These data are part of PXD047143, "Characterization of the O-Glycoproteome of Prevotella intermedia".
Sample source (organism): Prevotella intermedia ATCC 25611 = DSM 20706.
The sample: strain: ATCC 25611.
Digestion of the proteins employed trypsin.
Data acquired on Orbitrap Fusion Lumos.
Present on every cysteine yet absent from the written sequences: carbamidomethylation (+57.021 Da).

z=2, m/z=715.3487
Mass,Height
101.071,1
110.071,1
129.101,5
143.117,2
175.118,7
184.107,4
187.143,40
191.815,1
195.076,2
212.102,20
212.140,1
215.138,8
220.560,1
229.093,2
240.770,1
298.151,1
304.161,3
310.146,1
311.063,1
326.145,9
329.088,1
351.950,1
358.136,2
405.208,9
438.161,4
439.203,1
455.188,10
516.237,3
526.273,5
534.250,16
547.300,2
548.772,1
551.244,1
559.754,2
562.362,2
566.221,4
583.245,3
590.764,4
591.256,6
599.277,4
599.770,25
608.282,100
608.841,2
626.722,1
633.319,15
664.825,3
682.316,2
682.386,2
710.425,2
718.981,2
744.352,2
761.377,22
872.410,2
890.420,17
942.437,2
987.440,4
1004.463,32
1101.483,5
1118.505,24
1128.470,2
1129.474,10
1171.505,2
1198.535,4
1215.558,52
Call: TLPNNEQVETER
Confidence: 99%
PTMs: none
Monoisotopic mass: 1428.6845 Da
Precursor mass error: -1.1 ppm
Explained intensity: 85%
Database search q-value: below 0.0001
Neutral mass: 1428.683 Da
Residues whose order the peaks leave open: none
Marked peaks:
* 101.071 = immonium Q
* 175.118 = y1
* 184.107 = PN-28 internal
* 187.143 = a2
* 212.102 = PN internal
* 215.138 = b2
* 229.093 = NN internal
* 304.161 = y2
* 326.145 = PNN internal
* 358.136 = NNE internal
* 405.208 = y3
* 455.188 = PNNE internal
* 516.237 = y4-18
* 534.250 = y4
* 551.244 = y9-17^2
* 559.754 = y9^2
* 583.245 = PNNEQ internal
* 599.277 = y10-18^2
* 599.770 = y10-17^2
* 608.282 = y10^2
* 633.319 = y5
* 664.825 = y11^2
* 682.316 = PNNEQV internal
* 744.352 = y6-17
* 761.377 = y6
* 872.410 = y7-18
* 890.420 = y7
* 987.440 = y8-17
* 1004.463 = y8
* 1101.483 = y9-17
* 1118.505 = y9
* 1198.535 = y10-17
* 1215.558 = y10